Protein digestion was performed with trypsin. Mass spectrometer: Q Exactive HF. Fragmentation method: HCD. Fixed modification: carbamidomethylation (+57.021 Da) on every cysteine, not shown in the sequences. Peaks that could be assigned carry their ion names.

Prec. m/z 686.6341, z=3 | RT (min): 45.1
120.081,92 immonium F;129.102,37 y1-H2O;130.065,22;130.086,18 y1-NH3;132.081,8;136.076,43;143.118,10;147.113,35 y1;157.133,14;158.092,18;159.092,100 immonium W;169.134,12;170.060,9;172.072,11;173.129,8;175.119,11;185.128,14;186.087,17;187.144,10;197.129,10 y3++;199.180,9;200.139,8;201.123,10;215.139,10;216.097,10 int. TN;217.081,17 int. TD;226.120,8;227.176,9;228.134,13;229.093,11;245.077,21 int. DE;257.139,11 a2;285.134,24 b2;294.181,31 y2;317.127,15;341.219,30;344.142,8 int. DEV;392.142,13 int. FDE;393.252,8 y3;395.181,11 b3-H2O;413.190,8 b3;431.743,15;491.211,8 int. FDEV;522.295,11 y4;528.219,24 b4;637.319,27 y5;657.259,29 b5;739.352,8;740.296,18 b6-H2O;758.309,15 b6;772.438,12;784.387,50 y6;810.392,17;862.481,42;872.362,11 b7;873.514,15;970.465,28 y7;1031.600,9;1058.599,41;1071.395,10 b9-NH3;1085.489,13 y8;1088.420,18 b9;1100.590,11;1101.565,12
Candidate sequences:
1. HFQDETNTDWFDEVFK (99%)
Chemical formula: C94H124N22O31 | Matched intensity: 58% | Bonds covered: 14 of 15 | Neutral mass: 2056.880 Da | Specificity: one end was not made by the enzyme | Residues the ladder does not order: H1-F2